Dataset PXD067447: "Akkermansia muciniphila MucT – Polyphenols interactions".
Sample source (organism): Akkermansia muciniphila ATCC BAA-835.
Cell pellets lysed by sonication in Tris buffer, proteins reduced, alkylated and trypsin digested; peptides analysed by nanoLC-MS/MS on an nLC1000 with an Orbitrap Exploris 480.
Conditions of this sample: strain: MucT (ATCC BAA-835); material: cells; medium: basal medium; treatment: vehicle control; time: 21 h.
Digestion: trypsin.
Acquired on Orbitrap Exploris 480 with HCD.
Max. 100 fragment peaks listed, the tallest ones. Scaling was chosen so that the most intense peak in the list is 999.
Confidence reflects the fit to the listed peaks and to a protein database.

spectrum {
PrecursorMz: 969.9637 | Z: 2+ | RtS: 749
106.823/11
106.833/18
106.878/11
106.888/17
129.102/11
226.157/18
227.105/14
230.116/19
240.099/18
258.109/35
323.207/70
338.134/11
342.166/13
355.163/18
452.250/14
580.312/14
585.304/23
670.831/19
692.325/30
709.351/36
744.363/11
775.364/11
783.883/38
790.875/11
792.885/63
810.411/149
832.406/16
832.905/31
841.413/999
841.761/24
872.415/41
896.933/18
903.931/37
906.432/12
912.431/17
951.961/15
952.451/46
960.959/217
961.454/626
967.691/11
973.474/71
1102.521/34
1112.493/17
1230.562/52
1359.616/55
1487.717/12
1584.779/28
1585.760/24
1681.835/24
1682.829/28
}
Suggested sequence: QEPPKEQEYPQSRPEP (confident, 99%)
Modified residues: none
Elemental formula: C84H127N23O30
Mass error: +0.5 ppm
Share of listed intensity explained: 92%
Bond coverage: 11 of 15
From protein: Uncharacterized protein (Amuc_0940, B2UQN7)
Residues: 434-449
Order not shown by the fragments: Q1-E2, P10-Q11, S12-R13, P14-E15
Fragment annotation: 342.166 -> y3, 585.304 -> y5, 810.411 -> y7, 973.474 -> y8, 1102.521 -> y9, 1230.562 -> y10, 1359.616 -> y11, 1487.717 -> y12, 744.363 -> y12(2+), 1584.779 -> y13, 792.885 -> y13(2+), 1681.835 -> y14, 841.413 -> y14(2+), 258.109 -> b2, 355.163 -> b3, 580.312 -> b5, 709.351 -> b6, 912.431 -> b15(2+), 227.105 -> y2-18, 783.883 -> y13-18(2+), 832.406 -> y14-18(2+), 832.905 -> y14-17(2+), 896.933 -> y15-18(2+), 240.099 -> b2-18, 338.134 -> b3-17, 692.325 -> b6-17, 1112.493 -> b9-17, 790.875 -> b13-17(2+), 903.931 -> b15-17(2+), 230.116 -> a2, 960.959 -> prec-18(2+), 961.454 -> prec-17(2+), 226.157 -> int PK, 323.207 -> int PPK, 452.250 -> int EPPK, 775.364 -> int PKEQEY, 1682.829 -> y14 isotope